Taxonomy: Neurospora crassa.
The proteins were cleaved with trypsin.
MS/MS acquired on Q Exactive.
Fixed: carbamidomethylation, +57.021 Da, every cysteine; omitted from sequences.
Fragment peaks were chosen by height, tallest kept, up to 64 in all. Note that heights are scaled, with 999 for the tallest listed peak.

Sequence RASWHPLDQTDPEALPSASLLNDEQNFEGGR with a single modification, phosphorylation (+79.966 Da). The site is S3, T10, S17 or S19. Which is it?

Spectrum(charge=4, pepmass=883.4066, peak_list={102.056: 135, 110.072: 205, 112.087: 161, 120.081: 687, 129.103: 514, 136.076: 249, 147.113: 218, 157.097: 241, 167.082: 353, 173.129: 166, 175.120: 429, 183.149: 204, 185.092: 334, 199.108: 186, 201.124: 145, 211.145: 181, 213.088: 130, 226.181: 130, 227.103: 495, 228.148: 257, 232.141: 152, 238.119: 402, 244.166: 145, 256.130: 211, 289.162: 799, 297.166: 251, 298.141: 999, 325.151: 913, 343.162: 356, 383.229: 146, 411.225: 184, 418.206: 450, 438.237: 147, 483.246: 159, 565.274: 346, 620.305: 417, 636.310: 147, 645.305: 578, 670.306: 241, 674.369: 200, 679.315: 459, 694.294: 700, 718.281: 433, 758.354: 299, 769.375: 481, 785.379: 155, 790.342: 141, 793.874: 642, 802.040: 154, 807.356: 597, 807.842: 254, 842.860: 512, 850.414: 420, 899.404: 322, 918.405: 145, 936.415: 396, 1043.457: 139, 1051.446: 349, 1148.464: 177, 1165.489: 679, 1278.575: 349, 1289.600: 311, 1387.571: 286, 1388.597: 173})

The modification is on S3: RAS(+79.97)WHPLDQTDPEALPSASLLNDEQNFEGGR. A modification at S3 accounts for b5+ at 718.281 and b8+ at 1043.457, whereas one at T10 does not. The evidence from b11++ at 694.294, b5+ at 718.281 and b14++ at 842.860 fits S3 and not S17. For b11++ at 694.294, b5+ at 718.281 and b14++ at 842.860, S3 gives a match and placement on S19 gives none.

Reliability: 0.99
Ions assigned: 102.056 E immonium; 110.072 H immonium; 112.087 R-NH3 immonium; 120.081 F immonium; 157.097 int PS-CO; 167.082 int PS-H2O; 173.129 int SL-CO; 175.120 y1+; 183.149 int PL-CO; 185.092 int PS; 199.108 int PE-CO; 201.124 int SL; 211.145 int PL; 213.088 int DP; 227.103 int PE; 228.148 b2+; 232.141 y2+; 238.119 int PSA-H2O; 256.130 int PSA; 289.162 y3+; 297.166 b3-H3PO4+; 298.141 int PEA; 343.162 int LND; 411.225 int PEAL; 418.206 y4+; 483.246 b4-H3PO4+; 565.274 y5+; 620.305 b5-H3PO4+; 645.305 b11-H3PO4++; 670.306 int PLDQTD; 679.315 y6+; 694.294 b11++; 718.281 b5+; 758.354 b13-H3PO4++; 790.342 y7-NH3+; 793.874 b14-H3PO4++; 842.860 b14++; 850.414 b15-H3PO4++; 899.404 b15++; 918.405 y8-H2O+; 936.415 y8+; 1043.457 b8+; 1051.446 y9+; 1148.464 y10-NH3+; 1165.489 y10+; 1278.575 y11+; 1289.600 b11-H3PO4+; 1387.571 b11+